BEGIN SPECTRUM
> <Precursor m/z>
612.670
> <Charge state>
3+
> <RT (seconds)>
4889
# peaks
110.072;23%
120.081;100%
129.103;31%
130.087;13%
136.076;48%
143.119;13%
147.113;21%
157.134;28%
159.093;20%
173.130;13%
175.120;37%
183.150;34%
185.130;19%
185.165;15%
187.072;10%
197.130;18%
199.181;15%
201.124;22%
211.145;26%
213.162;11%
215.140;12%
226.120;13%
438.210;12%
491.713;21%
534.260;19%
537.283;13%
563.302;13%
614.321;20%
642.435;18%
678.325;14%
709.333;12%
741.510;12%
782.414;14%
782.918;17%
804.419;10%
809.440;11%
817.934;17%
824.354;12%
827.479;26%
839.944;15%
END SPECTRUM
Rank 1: IASTNITENIVQILLR with a calcium ion in place of two protons (+37.947 Da); the site is not settled (low, 40%)
Observed mass: 1834.988 Da
Marked peaks:
m/z 157.13: a_2
m/z 175.12: y_1
m/z 185.13: b_2
m/z 642.44: y_5
m/z 741.51: y_6
m/z 782.92: y_13(2+)
m/z 817.93: y_14-NH3(2+)

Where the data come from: Enzymatic digestion was performed using trypsin. Fragment ions were generated by HCD.